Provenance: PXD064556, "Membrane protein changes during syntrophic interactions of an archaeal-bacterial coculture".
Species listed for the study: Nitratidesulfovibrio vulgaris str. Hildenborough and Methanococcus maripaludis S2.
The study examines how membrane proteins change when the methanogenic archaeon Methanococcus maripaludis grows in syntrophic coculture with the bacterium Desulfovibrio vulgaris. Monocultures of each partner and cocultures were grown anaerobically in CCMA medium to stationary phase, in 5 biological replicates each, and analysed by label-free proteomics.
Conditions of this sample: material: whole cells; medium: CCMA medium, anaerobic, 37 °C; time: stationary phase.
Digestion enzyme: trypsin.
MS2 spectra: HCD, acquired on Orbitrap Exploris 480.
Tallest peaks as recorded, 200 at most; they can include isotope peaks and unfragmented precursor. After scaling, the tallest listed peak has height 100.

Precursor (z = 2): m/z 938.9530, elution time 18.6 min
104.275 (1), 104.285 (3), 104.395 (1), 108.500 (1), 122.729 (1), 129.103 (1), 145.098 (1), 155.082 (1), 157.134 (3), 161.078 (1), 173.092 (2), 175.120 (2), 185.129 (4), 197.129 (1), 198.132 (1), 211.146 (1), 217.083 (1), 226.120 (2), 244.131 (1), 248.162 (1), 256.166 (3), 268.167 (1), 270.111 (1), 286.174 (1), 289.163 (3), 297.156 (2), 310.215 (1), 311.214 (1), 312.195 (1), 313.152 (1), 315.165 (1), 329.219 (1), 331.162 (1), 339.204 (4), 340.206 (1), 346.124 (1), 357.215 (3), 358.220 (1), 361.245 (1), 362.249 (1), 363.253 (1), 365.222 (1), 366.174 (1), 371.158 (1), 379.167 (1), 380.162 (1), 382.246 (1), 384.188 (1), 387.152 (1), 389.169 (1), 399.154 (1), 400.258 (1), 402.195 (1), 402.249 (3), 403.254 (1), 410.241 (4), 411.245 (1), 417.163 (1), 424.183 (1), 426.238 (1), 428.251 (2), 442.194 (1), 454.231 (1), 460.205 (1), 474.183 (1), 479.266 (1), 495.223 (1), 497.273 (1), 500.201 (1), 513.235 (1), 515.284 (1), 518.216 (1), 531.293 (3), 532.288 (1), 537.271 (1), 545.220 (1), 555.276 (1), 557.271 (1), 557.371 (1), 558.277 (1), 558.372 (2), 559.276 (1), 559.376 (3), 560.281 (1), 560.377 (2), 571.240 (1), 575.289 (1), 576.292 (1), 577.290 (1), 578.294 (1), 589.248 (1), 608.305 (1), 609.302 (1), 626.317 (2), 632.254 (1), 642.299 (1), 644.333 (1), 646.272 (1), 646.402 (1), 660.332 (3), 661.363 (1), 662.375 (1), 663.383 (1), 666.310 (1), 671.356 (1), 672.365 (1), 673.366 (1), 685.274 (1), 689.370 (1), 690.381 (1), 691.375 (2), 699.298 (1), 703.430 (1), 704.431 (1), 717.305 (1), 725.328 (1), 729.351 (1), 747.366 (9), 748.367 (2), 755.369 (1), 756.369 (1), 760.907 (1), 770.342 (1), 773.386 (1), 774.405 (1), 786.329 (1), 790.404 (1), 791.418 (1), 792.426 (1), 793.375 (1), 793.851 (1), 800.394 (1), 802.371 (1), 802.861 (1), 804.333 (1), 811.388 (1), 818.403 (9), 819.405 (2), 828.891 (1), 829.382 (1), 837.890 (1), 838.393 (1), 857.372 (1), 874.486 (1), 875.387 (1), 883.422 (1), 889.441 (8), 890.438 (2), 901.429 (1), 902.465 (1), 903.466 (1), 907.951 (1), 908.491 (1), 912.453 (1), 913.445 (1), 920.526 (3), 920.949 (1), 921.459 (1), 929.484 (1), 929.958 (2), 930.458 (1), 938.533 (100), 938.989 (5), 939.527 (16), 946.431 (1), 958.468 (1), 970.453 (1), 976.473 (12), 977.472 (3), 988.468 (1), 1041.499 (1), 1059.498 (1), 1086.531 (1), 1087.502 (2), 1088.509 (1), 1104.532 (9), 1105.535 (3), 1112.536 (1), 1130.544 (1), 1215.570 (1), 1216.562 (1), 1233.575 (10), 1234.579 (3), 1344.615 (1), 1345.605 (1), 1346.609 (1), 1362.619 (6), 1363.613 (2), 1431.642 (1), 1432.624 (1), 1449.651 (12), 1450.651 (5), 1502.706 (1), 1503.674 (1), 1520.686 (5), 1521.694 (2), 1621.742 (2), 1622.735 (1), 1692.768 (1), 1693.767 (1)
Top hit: AIATASEEQSAASEQ[Deamidated]INR
ID confidence: firm, 99%
Mods: deamidation on Q15; Monoisotopic mass: 1875.8810 Da; Bonds covered: 16 of 17; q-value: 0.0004; From protein: Methyl-accepting chemotaxis protein (DVU_0608, Q72EH0); Organism: Nitratidesulfovibrio vulgaris; Measured neutral mass: 1875.891 Da; Order not shown by the fragments: A1-I2
Identified fragments: [(145.098, "int. AT-CO"), (155.082, "int. AT-H2O"), (157.134, "a2"), (173.092, "int. AT"), (175.120, "y1"), (185.129, "b2"), (217.083, "int. SE"), (226.120, "int. ATA-H2O"), (244.131, "int. ATA"), (256.166, "b3"), (289.163, "y2"), (329.219, "a4"), (331.162, "int. ATAS"), (339.204, "b4-H2O"), (340.206, "b4-H2O isotope"), (346.124, "int. SEE"), (357.215, "b4"), (358.220, "b4 isotope"), (387.152, "int. EEQ"), (389.169, "int. TASE"), (400.258, "a5"), (402.249, "y3"), (403.254, "y3 isotope"), (410.241, "b5-H2O"), (411.245, "b5-H2O isotope"), (417.163, "int. ASEE"), (428.251, "b5"), (474.183, "int. SEEQ"), (497.273, "b6-H2O"), (515.284, "b6"), (531.293, "y4"), (626.317, "b7-H2O"), (644.333, "b7"), (660.332, "y5"), (725.328, "y13²⁺"), (729.351, "y6-H2O"), (747.366, "y6"), (748.367, "y6 isotope"), (800.394, "y7-H2O"), (802.371, "y15-H2O²⁺"), (802.861, "y15-NH3²⁺"), (818.403, "y7"), (819.405, "y7 isotope"), (837.890, "y16-H2O²⁺"), (838.393, "y16-H2O²⁺ isotope"), (883.422, "b9-H2O"), (889.441, "y8"), (890.438, "y8 isotope"), (901.429, "b9"), (958.468, "y9-H2O"), (970.453, "b10-H2O"), (976.473, "y9"), (977.472, "y9 isotope"), (988.468, "b10"), (1059.498, "b11"), (1086.531, "y10-H2O"), (1087.502, "y10-NH3"), (1088.509, "y10-NH3 isotope"), (1104.532, "y10"), (1105.535, "y10 isotope"), (1112.536, "b12-H2O"), (1130.544, "b12"), (1215.570, "y11-H2O"), (1233.575, "y11"), (1234.579, "y11 isotope"), (1344.615, "y12-H2O"), (1362.619, "y12"), (1363.613, "y12 isotope"), (1431.642, "y13-H2O"), (1432.624, "y13-NH3"), (1449.651, "y13"), (1450.651, "y13 isotope"), (1503.674, "y14-NH3"), (1520.686, "y14"), (1521.694, "y14 isotope"), (1621.742, "y15"), (1622.735, "y15 isotope"), (1692.768, "y16"), (1693.767, "y16 isotope")]